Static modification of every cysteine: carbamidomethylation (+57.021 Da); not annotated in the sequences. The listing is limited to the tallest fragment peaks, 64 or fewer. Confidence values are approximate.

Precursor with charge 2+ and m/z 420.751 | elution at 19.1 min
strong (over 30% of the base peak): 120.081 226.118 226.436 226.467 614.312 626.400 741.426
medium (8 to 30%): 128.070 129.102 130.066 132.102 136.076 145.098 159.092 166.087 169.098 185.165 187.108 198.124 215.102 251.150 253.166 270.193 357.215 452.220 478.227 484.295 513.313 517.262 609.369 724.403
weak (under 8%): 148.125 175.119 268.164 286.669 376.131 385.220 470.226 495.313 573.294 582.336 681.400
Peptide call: VDIRPQL
Reliability: confident
Runners-up: n/a
Formula: C37H65N11O11 | Monoisotopic mass: 839.4865 Da | Matched intensity: 36% | Specificity: one end was not made by the enzyme
Annotated peaks:
132.102	y1
357.215	y3
513.313	y4
626.400	y5
741.426	y6
215.102	b2
484.295	b4
609.369	y5-NH3
724.403	y6-NH3
187.108	a2
385.220	int. DIR

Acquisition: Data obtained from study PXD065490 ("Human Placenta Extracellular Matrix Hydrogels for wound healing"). Material from Homo sapiens was analysed. Digestion of the proteins employed trypsin. Tandem mass spectra were obtained on Orbitrap Exploris 480.